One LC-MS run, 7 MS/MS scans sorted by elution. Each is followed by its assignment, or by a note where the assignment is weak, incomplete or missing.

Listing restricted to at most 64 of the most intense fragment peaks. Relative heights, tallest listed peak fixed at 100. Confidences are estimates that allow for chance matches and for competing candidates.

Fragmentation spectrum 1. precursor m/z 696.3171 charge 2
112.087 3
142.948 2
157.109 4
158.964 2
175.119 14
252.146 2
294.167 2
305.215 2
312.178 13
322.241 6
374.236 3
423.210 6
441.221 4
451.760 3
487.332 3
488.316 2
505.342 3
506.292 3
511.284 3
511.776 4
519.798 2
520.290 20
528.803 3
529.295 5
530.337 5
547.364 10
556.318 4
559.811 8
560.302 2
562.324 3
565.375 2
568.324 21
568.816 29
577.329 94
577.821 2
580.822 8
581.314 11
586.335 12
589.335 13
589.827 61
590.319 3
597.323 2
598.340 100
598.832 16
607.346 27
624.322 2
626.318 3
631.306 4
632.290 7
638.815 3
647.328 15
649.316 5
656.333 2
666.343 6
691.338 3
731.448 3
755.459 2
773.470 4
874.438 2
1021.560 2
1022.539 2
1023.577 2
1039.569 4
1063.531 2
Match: (tmtpro)-S(ph)RS(ph)REHR, 90%
Modifications: a TMTpro tag on the N-terminus, phosphorylation on S1 and phosphorylation on S3 | Theoretical neutral mass: 1390.6193 Da
Identified fragments: 112.09 -> imm. R-NH3; 157.11 -> y1-H2O; 175.12 -> y1; 294.17 -> y2-H2O; 305.22 -> cleaved tag; 312.18 -> y2; 423.21 -> y3-H2O; 441.22 -> y3; 530.34 -> b2-H3PO4; 597.32 -> y4; 647.33 -> p-H3PO4(2+); 666.34 -> y5-H3PO4

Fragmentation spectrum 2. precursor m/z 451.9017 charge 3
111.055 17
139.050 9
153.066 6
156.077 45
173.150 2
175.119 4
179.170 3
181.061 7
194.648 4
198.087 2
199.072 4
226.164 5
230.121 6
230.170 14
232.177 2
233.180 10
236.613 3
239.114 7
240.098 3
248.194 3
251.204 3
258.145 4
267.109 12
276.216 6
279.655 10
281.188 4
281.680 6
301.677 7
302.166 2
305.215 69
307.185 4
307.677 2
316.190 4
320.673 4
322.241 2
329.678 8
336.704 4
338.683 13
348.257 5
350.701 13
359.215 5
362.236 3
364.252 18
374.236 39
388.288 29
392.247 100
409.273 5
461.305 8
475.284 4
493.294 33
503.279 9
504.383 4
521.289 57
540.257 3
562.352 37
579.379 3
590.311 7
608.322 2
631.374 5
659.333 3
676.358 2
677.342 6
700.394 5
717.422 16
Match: (tmtpro)-STDS(ph)GAK(tmtpro), 95%
Modifications: a TMTpro tag on the N-terminus, phosphorylation on S4 and a TMTpro tag on K7 | Theoretical neutral mass: 1352.6834 Da
Identified fragments: 226.16 -> y1(2+); 281.68 -> y3-NH3(2+); 305.22 -> cleaved tag; 364.25 -> a1; 392.25 -> b1; 475.28 -> b2-H2O; 493.29 -> b2; 562.35 -> y3-NH3; 579.38 -> y3; 590.31 -> b3-H2O; 608.32 -> b3; 677.34 -> b4-H3PO4

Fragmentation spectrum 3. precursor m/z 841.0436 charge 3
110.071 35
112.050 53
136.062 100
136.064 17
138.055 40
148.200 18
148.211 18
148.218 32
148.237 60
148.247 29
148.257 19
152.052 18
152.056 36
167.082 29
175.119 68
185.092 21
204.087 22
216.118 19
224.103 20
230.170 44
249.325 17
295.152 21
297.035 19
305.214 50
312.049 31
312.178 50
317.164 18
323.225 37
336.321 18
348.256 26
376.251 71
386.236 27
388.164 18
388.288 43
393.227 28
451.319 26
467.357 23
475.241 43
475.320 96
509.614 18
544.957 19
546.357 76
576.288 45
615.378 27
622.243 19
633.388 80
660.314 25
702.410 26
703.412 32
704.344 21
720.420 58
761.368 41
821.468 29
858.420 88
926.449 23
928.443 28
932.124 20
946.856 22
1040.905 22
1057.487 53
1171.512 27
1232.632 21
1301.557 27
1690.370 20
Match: (tmtpro)-AVASSTTSNEDES(ph)PGQTYHR, 95%
Modifications: a TMTpro tag on the N-terminus and phosphorylation on S13 | Theoretical neutral mass: 2520.1090 Da
Identified fragments: 110.07 -> imm. H; 175.12 -> y1; 295.15 -> y2-NH3; 305.21 -> cleaved tag; 312.18 -> y2; 348.26 -> a1; 376.25 -> b1; 475.24 -> y3; 475.32 -> b2; 546.36 -> b3; 576.29 -> y4; 615.38 -> b4-H2O; 633.39 -> b4; 702.41 -> b5-H2O; 704.34 -> y5; 720.42 -> b5; 761.37 -> y6; 821.47 -> b6; 858.42 -> y7; 1171.51 -> y10-H3PO4

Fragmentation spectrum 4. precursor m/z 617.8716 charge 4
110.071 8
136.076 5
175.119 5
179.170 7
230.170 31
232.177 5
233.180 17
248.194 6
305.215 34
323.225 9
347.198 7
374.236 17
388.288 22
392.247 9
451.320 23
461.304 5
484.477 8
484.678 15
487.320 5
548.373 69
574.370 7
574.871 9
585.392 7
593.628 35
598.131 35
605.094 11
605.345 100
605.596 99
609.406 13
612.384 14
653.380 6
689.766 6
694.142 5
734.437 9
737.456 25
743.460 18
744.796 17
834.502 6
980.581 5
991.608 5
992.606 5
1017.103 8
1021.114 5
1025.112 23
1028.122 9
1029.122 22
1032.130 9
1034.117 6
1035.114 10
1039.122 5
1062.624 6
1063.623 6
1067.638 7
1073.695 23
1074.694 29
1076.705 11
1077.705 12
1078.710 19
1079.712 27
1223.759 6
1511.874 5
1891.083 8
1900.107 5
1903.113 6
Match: (tmtpro)-S(ph)IK(tmtpro)LDGK(tmtpro)GEPK(tmtpro), 90%
Modifications: a TMTpro tag on the N-terminus, phosphorylation on S1, a TMTpro tag on K3, a TMTpro tag on K7 and a TMTpro tag on K11 | Theoretical neutral mass: 2467.4558 Da
Identified fragments: 305.22 -> cleaved tag; 451.32 -> y1; 487.32 -> b2-H3PO4; 548.37 -> y2; 574.37 -> b5-H3PO4(2+); 574.87 -> y5-H2O(2+); 612.38 -> y6(2+); 734.44 -> y4; 1223.76 -> y6

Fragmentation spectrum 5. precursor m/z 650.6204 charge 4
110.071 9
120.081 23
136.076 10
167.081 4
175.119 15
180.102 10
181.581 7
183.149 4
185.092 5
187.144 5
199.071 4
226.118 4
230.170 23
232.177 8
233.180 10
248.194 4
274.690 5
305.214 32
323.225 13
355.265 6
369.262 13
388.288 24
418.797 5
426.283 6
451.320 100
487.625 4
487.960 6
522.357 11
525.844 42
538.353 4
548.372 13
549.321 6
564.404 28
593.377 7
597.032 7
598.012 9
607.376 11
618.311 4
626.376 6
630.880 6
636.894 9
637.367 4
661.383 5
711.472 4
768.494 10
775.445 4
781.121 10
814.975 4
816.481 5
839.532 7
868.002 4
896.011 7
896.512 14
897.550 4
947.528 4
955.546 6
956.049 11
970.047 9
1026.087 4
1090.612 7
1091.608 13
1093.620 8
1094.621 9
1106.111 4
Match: (tmtpro)-K(tmtpro)NPTRWS(ph)TTAGFLK(tmtpro), 40%; or (tmtpro)-K(tmtpro)NPTRWSTT(ph)AGFLK(tmtpro), 20%; or (tmtpro)-K(tmtpro)NPTRWST(ph)TAGFLK(tmtpro), 20%; or (tmtpro)-K(tmtpro)NPT(ph)RWSTTAGFLK(tmtpro), 15%
Localization is not certain.
Identified fragments (first sequence): 120.08 -> imm. F; 305.21 -> cleaved tag; 369.26 -> b1(2+); 426.28 -> b2(2+); 451.32 -> y1; 564.40 -> y2; 711.47 -> y3; 768.49 -> y4; 839.53 -> y5; 896.01 -> b11-H3PO4(2+); 896.51 -> b11-H3PO4(2+) 13C; 1026.09 -> b13-H3PO4(2+)

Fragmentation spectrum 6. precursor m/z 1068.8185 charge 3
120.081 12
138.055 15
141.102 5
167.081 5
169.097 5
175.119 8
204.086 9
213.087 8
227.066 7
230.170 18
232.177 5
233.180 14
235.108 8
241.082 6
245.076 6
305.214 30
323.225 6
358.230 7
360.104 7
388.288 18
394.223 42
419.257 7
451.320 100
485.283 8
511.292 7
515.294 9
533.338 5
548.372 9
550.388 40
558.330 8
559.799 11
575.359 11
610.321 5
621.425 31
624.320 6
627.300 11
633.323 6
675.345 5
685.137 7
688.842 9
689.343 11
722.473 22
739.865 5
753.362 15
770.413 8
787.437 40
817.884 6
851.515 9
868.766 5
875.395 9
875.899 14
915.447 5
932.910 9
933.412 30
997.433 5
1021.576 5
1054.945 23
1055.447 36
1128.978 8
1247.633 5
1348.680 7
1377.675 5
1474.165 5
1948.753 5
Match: (tmtpro)-NRPDYVS(ph)EEEEDDEDFETAVK(tmtpro), 99%
Modifications: a TMTpro tag on the N-terminus, phosphorylation on S7 and a TMTpro tag on K21 | Theoretical neutral mass: 3203.4317 Da
Identified fragments: 120.08 -> imm. F; 213.09 -> internal PD; 227.07 -> internal ED-H2O; 245.08 -> internal ED; 305.21 -> cleaved tag; 360.10 -> internal EDD; 394.22 -> b4(2+); 419.26 -> b1; 451.32 -> y1; 550.39 -> y2; 558.33 -> b2-NH3; 559.80 -> b7-H3PO4(2+); 575.36 -> b2; 621.43 -> y3; 624.32 -> b8-H3PO4(2+); 688.84 -> b9-H3PO4(2+); 689.34 -> b9-H3PO4(2+) 13C; 722.47 -> y4; 753.36 -> b10-H3PO4(2+); 770.41 -> b4-NH3; 787.44 -> b4; 817.88 -> b11-H3PO4(2+); 851.52 -> y5; 875.40 -> b12-H3PO4(2+); 875.90 -> b12-H3PO4(2+) 13C; 932.91 -> b13-H3PO4(2+); 997.43 -> b14-H3PO4(2+); 1054.95 -> b15-H3PO4(2+); 1055.45 -> b15-H3PO4(2+) 13C; 1247.63 -> b8-H3PO4

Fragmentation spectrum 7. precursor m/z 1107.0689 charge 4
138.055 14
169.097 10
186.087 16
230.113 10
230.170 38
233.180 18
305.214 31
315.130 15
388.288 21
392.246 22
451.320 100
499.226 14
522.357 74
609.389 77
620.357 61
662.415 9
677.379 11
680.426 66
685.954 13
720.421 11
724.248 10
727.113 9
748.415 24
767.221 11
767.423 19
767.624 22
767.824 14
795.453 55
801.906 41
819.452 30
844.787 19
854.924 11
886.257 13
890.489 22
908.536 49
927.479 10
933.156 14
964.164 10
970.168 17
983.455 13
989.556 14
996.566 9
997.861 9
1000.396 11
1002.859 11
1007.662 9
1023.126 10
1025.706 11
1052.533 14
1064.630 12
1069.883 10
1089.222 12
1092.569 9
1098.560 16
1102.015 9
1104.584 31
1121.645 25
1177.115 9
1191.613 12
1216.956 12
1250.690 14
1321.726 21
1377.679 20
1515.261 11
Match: (tmtpro)-SLDGAAAVDSADRS(ph)PRPTSAPAITQGQVAEGGVLDASAK(tmtpro), 80%; or (tmtpro)-SLDGAAAVDSADRSPRPTSAPAIT(ph)QGQVAEGGVLDASAK(tmtpro), 5%; or (tmtpro)-SLDGAAAVDSADRSPRPTS(ph)APAITQGQVAEGGVLDASAK(tmtpro), 5%
Localization is not certain.
Identified fragments (first sequence): 169.10 -> internal AP; 186.09 -> internal QG; 230.11 -> internal TQ; 305.21 -> cleaved tag; 315.13 -> internal DGAA; 392.25 -> b1; 451.32 -> y1; 522.36 -> y2; 609.39 -> y3; 620.36 -> b3; 662.42 -> y4-H2O; 677.38 -> b4; 680.43 -> y4; 720.42 -> a5; 748.42 -> b5; 795.45 -> y5; 801.91 -> b14-H3PO4(2+); 819.45 -> b6; 890.49 -> b7; 908.54 -> y6; 989.56 -> b8; 1064.63 -> y8; 1104.58 -> b9; 1121.65 -> y9; 1191.61 -> b10; 1250.69 -> y10; 1321.73 -> y11; 1377.68 -> b12

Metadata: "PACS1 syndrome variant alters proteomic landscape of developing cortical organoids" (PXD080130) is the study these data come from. This one is from Homo sapiens. Sample details: material: cortical organoids. The digest was prepared with trypsin. The fragmentation method was HCD, and the measurements were made on Orbitrap Fusion Lumos.